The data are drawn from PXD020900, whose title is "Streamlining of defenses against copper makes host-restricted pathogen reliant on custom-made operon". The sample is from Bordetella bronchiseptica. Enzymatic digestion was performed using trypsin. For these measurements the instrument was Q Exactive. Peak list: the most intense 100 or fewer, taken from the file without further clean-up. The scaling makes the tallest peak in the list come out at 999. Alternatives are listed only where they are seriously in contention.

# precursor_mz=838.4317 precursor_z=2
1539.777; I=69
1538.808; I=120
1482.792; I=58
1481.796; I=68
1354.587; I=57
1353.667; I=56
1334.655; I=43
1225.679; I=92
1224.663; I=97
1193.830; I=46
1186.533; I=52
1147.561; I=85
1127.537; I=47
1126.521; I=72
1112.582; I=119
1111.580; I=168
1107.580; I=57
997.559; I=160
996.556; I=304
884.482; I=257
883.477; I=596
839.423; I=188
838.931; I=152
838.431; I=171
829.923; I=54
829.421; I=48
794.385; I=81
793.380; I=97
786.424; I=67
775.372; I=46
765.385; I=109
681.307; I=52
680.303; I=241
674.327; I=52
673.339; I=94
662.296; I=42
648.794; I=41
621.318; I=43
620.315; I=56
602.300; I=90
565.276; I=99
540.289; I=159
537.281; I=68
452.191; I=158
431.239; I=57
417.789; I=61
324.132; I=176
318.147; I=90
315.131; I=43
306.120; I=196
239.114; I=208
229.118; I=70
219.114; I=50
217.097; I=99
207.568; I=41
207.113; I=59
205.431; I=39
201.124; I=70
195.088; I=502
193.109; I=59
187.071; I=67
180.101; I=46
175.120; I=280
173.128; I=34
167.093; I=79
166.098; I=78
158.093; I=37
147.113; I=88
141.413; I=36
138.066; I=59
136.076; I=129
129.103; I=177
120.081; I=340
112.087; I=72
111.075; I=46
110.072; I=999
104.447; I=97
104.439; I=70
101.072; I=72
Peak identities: 101.072 imm Q, 110.072 imm H, 111.075 imm H iso1, 112.087 imm R-NH3, 158.093 y1-NH3, 167.093 a2, 175.120 y1, 187.071 GE internal, 195.088 b2, 201.124 LD-CO internal, 229.118 LD internal, 306.120 b3-H2O, 315.131 GEQ internal, 324.132 b3, 431.239 y4, 452.191 b4, 537.281 a5, 565.276 b5, 602.300 y6, 662.296 b6-H2O, 673.339 y7, 680.303 b6, 681.307 b6 iso1, 775.372 b7-H2O, 786.424 y8, 793.380 b7, 794.385 b7 iso1, 829.421 precursor-H2O^2+, 829.923 precursor-NH3^2+, 838.431 precursor^2+, 838.931 precursor^2+ iso1, 883.477 y9, 884.482 y9 iso1, 996.556 y10, 997.559 y10 iso1, 1111.580 y11, 1112.582 y11 iso1, 1224.663 y12, 1481.796 y14, 1482.792 y14 iso1, 1538.808 y15
Interpretation: HGEQLDLPLAGNGQAR (high, 99%)
PTMs: none | Mass error: +3.0 ppm | Matched intensity: 66% | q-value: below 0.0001 | Protein: Transferase hexapeptide repeat protein (L490_5012, A0ABR4RFW7)